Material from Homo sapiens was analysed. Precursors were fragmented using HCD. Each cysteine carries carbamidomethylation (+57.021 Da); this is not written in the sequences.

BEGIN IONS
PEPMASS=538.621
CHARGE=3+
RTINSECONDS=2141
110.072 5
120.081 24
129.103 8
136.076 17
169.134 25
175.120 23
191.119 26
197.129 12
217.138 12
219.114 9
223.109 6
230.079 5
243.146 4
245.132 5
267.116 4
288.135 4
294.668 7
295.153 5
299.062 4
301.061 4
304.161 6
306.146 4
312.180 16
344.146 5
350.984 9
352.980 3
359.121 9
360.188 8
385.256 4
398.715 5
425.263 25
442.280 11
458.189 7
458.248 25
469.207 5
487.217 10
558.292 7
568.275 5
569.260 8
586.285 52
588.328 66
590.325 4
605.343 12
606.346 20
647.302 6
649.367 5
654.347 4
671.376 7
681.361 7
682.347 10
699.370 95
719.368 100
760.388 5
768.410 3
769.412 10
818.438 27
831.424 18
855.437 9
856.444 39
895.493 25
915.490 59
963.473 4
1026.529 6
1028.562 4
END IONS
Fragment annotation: 175.12 is y1, 312.18 is y2, 425.26 is y3, 588.33 is y4, 294.67 is y4²⁺, 719.37 is y5, 360.19 is y5²⁺, 818.44 is y6, 915.49 is y7, 458.25 is y7²⁺, 243.15 is b2, 487.22 is b4, 586.29 is b5, 699.37 is b6, 398.72 is b7²⁺, 895.49 is b8, 1026.53 is b9, 295.15 is y2-NH3, 469.21 is b4-H2O, 568.28 is b5-H2O, 569.26 is b5-NH3, 681.36 is b6-H2O, 682.35 is b6-NH3, 558.29 is a5, 671.38 is a6, 169.13 is internal PV-CO, 197.13 is internal PV, 230.08 is internal ND, 344.15 is internal DEV, 359.12 is internal NDE, 458.19 is internal NDEV, 110.07 is immonium H, 136.08 is immonium Y
Putative peptide: KNDEVLPVMYIHR
ID confidence: very high, 99%
Other candidates: none
Mods: none
Formula: C72H116N20O20S
Theoretical neutral mass: 1612.8395 Da
Share of listed intensity explained: 71%
Bonds covered: 10 of 12
Measured neutral mass: 1612.841 Da
Residues whose order the peaks leave open: K1-N2, D3-E4